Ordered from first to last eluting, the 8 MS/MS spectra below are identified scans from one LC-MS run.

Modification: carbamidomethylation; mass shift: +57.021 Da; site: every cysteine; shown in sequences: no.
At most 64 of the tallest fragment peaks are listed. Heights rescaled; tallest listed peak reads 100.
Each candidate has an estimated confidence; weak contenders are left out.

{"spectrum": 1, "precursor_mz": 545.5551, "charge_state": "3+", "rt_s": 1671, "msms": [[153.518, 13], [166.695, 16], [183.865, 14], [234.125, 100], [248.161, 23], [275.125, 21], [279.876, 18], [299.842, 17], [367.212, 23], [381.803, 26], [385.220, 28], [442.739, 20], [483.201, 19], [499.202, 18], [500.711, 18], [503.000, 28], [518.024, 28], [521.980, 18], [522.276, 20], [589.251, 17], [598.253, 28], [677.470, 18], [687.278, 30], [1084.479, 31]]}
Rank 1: NFCEECCLHHTK (confidence 0.90)
Mods: only the fixed ones; Elemental formula: C66H99N21O22S3; Backbone bonds with an ion: 5 of 11; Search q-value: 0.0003; Taxon: Plasmodium berghei; Order not fixed by the main ion series: N1-F2, C3-E4, E5-L8, T11-K12
Peak identities:
  234.13 a2
  248.16 y2
  275.13 internal-HH
  367.21 y3-H2O
  385.22 y3
  522.28 y4
  598.25 y9-H2O++
  687.28 y10++
  1084.48 y8

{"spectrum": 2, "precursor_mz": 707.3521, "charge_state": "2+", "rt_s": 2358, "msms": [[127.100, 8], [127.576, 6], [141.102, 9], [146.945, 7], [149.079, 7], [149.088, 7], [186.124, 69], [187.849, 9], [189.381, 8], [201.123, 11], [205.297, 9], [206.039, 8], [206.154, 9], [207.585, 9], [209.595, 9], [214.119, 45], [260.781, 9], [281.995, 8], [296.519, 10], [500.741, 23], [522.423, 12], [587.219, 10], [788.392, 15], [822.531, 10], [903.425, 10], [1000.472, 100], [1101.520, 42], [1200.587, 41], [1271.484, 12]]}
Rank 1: NVVTPDEANEAVR (confidence 0.90)
Mods: none; Elemental formula: C58H96N18O23; Backbone bonds with an ion: 5 of 12; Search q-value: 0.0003; Taxon: Plasmodium berghei; Order not fixed by the main ion series: N1-V2, E7-R13
Peak identities:
  186.12 a2
  201.12 internal-VT
  214.12 b2
  500.74 y9++
  788.39 y7
  903.43 y8
  1000.47 y9
  1101.52 y10
  1200.59 y11

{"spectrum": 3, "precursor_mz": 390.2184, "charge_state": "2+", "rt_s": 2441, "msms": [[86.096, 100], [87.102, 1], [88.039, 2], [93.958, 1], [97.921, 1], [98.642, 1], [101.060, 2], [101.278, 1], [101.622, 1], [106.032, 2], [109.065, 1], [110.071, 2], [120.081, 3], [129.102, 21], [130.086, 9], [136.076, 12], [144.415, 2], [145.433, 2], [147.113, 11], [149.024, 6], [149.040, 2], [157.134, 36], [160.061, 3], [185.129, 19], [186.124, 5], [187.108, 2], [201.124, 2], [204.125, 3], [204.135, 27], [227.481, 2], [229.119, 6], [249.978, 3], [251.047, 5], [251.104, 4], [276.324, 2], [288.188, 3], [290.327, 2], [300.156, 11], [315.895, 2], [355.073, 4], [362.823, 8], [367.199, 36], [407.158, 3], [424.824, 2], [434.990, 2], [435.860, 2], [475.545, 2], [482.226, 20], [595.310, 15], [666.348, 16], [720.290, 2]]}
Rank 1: LAIDYGK (confidence 0.99)
Mods: none; Elemental formula: C36H58N8O11; Backbone bonds with an ion: 6 of 6; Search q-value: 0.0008; Taxon: Plasmodium berghei; Order not fixed by the main ion series: none
Peak identities:
  86.10 imm L/I
  88.04 imm D
  129.10 y1-H2O
  130.09 y1-NH3
  136.08 imm Y
  147.11 y1
  157.13 a2
  185.13 b2
  186.12 y2-H2O
  187.11 y2-NH3
  201.12 internal-ID-CO
  204.14 y2
  229.12 internal-ID
  300.16 internal-AID
  367.20 y3
  482.23 y4
  595.31 y5
  666.35 y6

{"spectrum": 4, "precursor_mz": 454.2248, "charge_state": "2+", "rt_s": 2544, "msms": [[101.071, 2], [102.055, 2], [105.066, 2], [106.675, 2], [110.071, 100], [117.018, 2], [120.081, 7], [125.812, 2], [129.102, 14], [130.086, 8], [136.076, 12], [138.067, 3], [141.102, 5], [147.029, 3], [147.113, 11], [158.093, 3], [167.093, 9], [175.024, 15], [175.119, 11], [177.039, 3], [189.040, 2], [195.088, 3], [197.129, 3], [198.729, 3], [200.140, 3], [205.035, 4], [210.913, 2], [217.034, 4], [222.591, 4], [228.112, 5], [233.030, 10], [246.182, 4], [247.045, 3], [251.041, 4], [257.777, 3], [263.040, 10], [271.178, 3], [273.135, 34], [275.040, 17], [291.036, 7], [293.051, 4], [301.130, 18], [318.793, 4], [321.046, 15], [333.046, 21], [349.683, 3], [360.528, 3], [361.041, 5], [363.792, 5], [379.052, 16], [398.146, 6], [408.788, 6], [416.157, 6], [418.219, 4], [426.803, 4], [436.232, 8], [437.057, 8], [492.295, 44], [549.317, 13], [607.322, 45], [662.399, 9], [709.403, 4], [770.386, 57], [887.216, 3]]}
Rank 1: HYDFGLR (confidence 0.90)
Mods: none; Elemental formula: C42H58N12O11; Backbone bonds with an ion: 4 of 6; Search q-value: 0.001; Order not fixed by the main ion series: F4-L6
Peak identities:
  110.07 imm H
  120.08 imm F
  136.08 imm Y
  158.09 y1-NH3
  175.12 y1
  271.18 y2-NH3
  273.14 a2
  301.13 b2
  398.15 b3-H2O
  416.16 b3
  492.30 y4
  607.32 y5
  770.39 y6

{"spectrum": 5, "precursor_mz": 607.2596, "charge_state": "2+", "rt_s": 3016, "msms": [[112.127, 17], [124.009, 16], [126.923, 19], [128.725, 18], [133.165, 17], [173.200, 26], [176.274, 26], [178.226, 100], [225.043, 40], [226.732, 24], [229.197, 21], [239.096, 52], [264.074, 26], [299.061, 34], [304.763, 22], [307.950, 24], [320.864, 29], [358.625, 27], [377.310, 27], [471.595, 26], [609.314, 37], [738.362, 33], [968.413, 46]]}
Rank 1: SSADDEFTWR (confidence 0.90)
Mods: none; Elemental formula: C52H72N14O20; Backbone bonds with an ion: 3 of 9; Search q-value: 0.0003; Taxon: Plasmodium berghei; Order not fixed by the main ion series: S1-A3, F7-R10
Peak identities:
  609.31 y4
  738.36 y5
  968.41 y7

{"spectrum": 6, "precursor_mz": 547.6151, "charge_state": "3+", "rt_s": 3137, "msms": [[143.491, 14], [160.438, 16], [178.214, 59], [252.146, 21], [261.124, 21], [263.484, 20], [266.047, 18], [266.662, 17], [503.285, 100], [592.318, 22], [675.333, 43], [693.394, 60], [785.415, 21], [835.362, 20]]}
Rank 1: SEIHILLCGDPSTAK (confidence 0.90)
Mods: only the fixed ones; Elemental formula: C70H117N19O24S; Backbone bonds with an ion: 4 of 14; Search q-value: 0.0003; Taxon: Plasmodium berghei; Order not fixed by the main ion series: S1-L6, G9-D10, P11-K15
Peak identities:
  252.15 y5++
  503.29 y5
  675.33 y7
  693.39 b6
  835.36 y8

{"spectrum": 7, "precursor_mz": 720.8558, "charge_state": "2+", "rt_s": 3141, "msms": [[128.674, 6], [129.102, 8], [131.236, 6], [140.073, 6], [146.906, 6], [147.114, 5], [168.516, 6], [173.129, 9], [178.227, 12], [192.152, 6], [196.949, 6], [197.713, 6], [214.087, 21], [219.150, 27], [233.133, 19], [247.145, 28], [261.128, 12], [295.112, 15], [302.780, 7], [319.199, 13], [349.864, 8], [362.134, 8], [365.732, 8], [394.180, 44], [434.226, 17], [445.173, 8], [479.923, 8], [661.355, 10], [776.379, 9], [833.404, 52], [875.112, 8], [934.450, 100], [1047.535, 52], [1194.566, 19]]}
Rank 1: VFM[Oxidation]ITGDNIDTAK (confidence 0.99)
Mods: oxidation on M3; Elemental formula: C62H101N15O22S; Backbone bonds with an ion: 9 of 12; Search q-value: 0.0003; Taxon: Plasmodium berghei; Order not fixed by the main ion series: V1-F2, N8-I9, T11-A12
Peak identities:
  129.10 y1-H2O
  147.11 y1
  219.15 a2
  233.13 internal-M[Oxidation]I-CO
  247.15 b2
  261.13 internal-M[Oxidation]I
  295.11 internal-FM[Oxidation]
  319.20 y3
  394.18 b3
  434.23 y4
  661.36 y6
  776.38 y7
  833.40 y8
  934.45 y9
  1047.54 y10
  1194.57 y11

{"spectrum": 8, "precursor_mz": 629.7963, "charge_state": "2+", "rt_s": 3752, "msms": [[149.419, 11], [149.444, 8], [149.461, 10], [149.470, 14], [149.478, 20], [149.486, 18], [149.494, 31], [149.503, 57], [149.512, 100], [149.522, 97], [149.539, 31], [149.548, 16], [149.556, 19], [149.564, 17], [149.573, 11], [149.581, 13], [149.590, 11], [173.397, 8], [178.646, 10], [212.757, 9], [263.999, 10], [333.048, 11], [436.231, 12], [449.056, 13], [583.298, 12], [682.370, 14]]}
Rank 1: GENEFVFFNR (confidence 0.90)
Mods: none; Elemental formula: C58H79N15O17; Backbone bonds with an ion: 3 of 9; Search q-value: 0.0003; Taxon: Plasmodium berghei; Order not fixed by the main ion series: G1-F5, F8-R10
Peak identities:
  436.23 y3
  583.30 y4
  682.37 y5

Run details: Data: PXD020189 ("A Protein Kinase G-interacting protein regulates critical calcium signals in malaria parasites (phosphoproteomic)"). The sample material stems from Plasmodium berghei ANKA. Recorded for this sample: strain: ANKA. Digest: trypsin. The data come from Orbitrap Fusion Lumos.